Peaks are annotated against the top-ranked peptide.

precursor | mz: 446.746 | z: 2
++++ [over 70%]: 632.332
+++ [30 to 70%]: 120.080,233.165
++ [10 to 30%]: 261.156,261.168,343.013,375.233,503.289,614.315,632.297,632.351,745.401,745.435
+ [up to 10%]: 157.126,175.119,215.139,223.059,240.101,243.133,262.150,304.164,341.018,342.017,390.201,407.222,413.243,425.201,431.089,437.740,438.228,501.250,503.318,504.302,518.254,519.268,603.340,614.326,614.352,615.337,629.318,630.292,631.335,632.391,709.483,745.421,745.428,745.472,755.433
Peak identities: 175.119 (y1), 262.150 (y2), 375.233 (y3), 503.289 (y4), 632.332 (y5), 745.421 (y6), 261.156 (b2), 390.201 (b3), 518.254 (b4), 631.335 (b5), 614.326 (y5-H2O), 614.315 (b5-NH3), 233.165 (a2), 437.740 (p-H2O^2), 438.228 (p-NH3^2), 215.139 (int LE-CO), 243.133 (int LE), 120.080 (F immonium)
ID: FLEQLSR 99%
Modified residues: none
Protein match: C2 domain-containing protein (T265_13172, A0A074ZSL3)
Species: Opisthorchis viverrini
Observed mass: 891.477 Da
Residues the ladder does not order: none

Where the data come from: Organism of origin: Opisthorchis viverrini. enzyme=trypsin. Instrument for these spectra: TripleTOF 6600.